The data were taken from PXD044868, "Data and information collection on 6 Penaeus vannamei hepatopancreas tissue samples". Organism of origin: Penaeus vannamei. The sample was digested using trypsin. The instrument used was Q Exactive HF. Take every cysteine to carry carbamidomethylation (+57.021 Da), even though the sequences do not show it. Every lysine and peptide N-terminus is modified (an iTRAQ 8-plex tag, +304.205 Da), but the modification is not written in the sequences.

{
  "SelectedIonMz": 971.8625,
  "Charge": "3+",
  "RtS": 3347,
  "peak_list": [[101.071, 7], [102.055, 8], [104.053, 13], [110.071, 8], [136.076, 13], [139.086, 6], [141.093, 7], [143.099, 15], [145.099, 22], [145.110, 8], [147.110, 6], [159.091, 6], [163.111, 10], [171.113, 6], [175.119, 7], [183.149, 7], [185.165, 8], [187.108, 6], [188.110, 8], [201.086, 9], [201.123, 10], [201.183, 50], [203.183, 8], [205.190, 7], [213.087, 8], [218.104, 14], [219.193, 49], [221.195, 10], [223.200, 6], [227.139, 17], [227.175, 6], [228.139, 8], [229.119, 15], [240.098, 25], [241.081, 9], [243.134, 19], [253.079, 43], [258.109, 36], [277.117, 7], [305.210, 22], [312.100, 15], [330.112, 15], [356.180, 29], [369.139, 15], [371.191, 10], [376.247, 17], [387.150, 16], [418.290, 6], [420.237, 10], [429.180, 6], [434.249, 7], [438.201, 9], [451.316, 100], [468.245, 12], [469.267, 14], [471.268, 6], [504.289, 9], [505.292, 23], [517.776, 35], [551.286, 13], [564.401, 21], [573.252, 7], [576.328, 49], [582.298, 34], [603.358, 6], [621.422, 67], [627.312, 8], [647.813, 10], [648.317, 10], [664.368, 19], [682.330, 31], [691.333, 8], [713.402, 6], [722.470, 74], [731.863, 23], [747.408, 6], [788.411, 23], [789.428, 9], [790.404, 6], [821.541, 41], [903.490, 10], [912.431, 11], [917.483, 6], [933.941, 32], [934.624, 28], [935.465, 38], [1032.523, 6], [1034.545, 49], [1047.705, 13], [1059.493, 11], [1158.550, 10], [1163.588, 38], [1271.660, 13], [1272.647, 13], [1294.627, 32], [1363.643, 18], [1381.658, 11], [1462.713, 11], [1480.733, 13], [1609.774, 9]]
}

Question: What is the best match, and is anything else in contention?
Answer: AEAPDFVEMSVEQEILVTGIK
Probability correct: 99%

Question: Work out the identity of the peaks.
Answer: {"451.316": "y1", "564.401": "y2", "621.422": "y3", "722.470": "y4", "821.541": "y5", "934.624": "y6", "1047.705": "y7", "376.247": "b1", "505.292": "b2", "576.328": "b3", "788.411": "b5", "1034.545": "b7", "1163.588": "b8", "1294.627": "b9", "1381.658": "b10", "1480.733": "b11", "1609.774": "b12", "1363.643": "b10-H2O", "1462.713": "b11-H2O", "369.139": "internal EQE-H2O", "371.191": "internal QEI", "387.150": "internal EQE", "101.071": "imm(Q)", "102.055": "imm(E)", "104.053": "imm(M)", "305.210": "whole tag"}

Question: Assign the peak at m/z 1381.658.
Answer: That peak, m/z 1381.658, is b10: the first 10 residues (AEAPDFVEMS), charge 1+.

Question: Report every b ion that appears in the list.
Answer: b1, b2, b3, b5, b7, b8, b9, b10, b11 and b12.